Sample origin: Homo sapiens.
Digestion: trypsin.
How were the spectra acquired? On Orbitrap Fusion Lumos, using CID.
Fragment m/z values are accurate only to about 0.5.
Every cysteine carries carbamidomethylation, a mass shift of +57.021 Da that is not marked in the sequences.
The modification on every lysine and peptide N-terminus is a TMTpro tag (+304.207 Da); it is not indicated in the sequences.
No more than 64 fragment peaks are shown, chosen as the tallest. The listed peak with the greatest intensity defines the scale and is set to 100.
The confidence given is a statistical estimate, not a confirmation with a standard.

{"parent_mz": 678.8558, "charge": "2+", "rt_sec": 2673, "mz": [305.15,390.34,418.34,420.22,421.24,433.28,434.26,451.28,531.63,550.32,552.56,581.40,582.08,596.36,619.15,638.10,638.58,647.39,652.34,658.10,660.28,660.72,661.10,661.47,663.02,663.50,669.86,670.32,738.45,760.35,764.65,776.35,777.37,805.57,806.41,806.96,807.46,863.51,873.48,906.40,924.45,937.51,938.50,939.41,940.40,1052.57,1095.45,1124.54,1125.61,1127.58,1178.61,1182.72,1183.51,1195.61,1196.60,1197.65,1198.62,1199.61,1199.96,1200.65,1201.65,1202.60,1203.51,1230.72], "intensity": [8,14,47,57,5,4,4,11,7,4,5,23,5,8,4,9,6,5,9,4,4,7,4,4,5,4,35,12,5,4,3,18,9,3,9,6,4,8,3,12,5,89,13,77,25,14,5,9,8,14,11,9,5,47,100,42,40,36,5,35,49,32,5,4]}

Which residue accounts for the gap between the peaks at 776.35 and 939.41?
A residue mass of 163.06, that of tyrosine (Y), matches the observed gap of 163.06.

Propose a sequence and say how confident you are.
IYGPSDSASR (confidence 99%)

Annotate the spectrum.
- b6, 937.51
- y9, 939.41
- y4, 420.22
- b1, 418.34
- parent-H2O^2+, 669.86
- y9 isotope, 940.40
- b2, 581.40
- y8, 776.35
- a1, 390.34
- b6 isotope, 938.50
- y8 isotope, 777.37
- b9, 1182.72
- b8, 1095.45
- y4 isotope, 421.24

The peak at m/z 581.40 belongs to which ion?
m/z 581.40, ion b2, the first 2 residues (IY), charge 1+.